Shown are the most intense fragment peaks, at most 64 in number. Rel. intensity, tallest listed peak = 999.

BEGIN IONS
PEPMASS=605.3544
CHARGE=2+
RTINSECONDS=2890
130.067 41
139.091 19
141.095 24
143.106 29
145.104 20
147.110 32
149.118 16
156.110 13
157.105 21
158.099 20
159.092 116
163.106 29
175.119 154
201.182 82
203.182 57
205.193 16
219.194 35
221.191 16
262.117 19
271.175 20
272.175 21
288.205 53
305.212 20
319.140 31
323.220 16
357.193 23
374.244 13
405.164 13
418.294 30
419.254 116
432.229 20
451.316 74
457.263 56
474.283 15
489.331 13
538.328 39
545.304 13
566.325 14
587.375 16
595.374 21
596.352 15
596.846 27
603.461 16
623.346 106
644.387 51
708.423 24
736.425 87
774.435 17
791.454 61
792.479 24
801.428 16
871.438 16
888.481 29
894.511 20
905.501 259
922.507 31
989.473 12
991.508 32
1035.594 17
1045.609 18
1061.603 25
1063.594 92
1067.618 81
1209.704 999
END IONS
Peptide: (+304.21)-NFGIWLR - secure, 99%
Modifications: an iTRAQ 8-plex tag on the N-terminus
Formula: C51[13C]7H88N15[15N]O12
Theoretical neutral mass: 1208.6973 Da
Matched intensity: 58%
Cleavages seen: 6 of 6
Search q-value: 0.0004
Source protein: Large ribosomal subunit protein eL20 (RPL18A, Q02543)
Position in protein: 77-83
Protein's organism: Homo sapiens
Neutral mass: 1208.694 Da
Stretches of unproven order: none
Fragment ions:
ion	m/z
y1	175.119
y2	288.205
y3	474.283
y5	644.387
y6	791.454
b1	419.254
b2	566.325
b3	623.346
b4	736.425
b5	922.507
b6	1035.594
y2-17	271.175
y6-17	774.435
a2	538.328
a5	894.511
precursor-18^2	596.352
precursor-17^2	596.846
precursor	1209.704
internal-GIW	357.193
imm W	159.092
intact tag	305.212

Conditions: The sample under study is from Homo sapiens. Conditions of this sample: strain: Calu-3; material: cells. Proteolytic enzyme: trypsin. Acquisition was done on TripleTOF 5600.